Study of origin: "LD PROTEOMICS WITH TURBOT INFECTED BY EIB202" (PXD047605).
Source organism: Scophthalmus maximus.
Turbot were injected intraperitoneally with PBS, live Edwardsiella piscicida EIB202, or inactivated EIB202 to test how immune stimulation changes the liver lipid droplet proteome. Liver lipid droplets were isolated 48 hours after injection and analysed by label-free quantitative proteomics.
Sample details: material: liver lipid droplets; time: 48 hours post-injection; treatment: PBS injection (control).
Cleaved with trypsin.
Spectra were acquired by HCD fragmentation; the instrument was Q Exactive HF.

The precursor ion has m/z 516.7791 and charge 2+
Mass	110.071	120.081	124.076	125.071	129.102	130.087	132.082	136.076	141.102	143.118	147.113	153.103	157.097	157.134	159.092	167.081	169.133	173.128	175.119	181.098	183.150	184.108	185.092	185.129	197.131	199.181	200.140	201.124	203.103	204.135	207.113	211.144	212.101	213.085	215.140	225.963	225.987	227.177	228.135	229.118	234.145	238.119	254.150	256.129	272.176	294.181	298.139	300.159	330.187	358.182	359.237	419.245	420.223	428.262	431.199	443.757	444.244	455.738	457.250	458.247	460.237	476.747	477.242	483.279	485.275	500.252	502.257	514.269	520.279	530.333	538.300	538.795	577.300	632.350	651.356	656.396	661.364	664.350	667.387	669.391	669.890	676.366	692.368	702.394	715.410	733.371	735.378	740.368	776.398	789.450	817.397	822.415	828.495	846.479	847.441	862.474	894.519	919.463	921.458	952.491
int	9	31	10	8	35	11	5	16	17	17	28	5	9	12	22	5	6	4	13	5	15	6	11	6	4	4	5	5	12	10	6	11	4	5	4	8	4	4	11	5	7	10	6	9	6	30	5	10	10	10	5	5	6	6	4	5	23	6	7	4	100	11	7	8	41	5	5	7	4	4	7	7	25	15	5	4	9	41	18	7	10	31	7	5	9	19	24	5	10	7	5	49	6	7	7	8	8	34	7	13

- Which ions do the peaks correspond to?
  {"460.237": "y8^2", "822.415": "y7", "664.350": "y5", "129.102": "y1-H2O", "919.463": "y8", "120.081": "F immonium", "147.113": "y1", "735.378": "y6", "159.092": "W immonium", "183.150": "a2", "130.087": "y1-NH3", "211.144": "b2", "238.119": "int PSA-H2O", "256.129": "int PSA", "234.145": "y2", "420.223": "y3", "500.252": "int PSAPF"}

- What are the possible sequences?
  IPSAPFWSK (very high)

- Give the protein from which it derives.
  Hexosyltransferase (B3GNT2, A0A8D3A0J8), residues 41 to 49 (not unique: other genes encoding it, 1).

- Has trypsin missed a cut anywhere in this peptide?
  Missed cleavages: none.

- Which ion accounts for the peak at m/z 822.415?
  At m/z 822.415: y7, corresponding to the last 7 residues (SAPFWSK), charge 1+.